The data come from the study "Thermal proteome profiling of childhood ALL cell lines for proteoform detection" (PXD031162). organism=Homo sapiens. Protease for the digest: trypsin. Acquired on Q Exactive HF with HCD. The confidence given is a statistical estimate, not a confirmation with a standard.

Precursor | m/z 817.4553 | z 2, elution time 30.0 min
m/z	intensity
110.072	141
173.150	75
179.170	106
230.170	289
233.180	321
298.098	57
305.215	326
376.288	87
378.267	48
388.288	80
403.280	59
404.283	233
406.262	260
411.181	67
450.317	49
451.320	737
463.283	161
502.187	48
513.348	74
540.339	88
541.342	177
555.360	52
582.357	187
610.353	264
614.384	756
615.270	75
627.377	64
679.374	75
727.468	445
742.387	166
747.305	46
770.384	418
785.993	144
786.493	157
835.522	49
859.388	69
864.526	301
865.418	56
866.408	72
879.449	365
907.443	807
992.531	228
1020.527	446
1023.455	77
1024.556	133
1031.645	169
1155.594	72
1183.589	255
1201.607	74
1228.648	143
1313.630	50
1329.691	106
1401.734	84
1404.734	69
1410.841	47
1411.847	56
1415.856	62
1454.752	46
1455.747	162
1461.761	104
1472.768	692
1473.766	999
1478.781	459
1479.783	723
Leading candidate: [+304.2071]-TGFC[+57.0215]HLYK[+304.2071] - 99%
Elemental formula: C63[13C]14H118N14[15N]4O18S
Error: +1.1 ppm
From protein: Dipeptidyl peptidase 9 (DPP9, Q86TI2)
Residues: 449-456
Species: Homo sapiens
Precursor neutral mass: 1632.896 Da
Order taken from the database: none
Labelled peaks: 451.320: y(1), 614.384: y(2), 727.468: y(3), 864.526: y(4), 1024.556: y(5), 1228.648: y(7), 406.262: b(1), 463.283: b(2), 610.353: b(3), 770.384: b(4), 907.443: b(5), 1020.527: b(6), 1183.589: b(7), 378.267: a(1), 582.357: a(3), 742.387: a(4), 879.449: a(5), 992.531: a(6), 1155.594: a(7), 298.098: internal C[+57.0215]H, 411.181: internal C[+57.0215]HL, 502.187: internal GFC[+57.0215]H, 110.072: Imm-H, 305.215: tag ion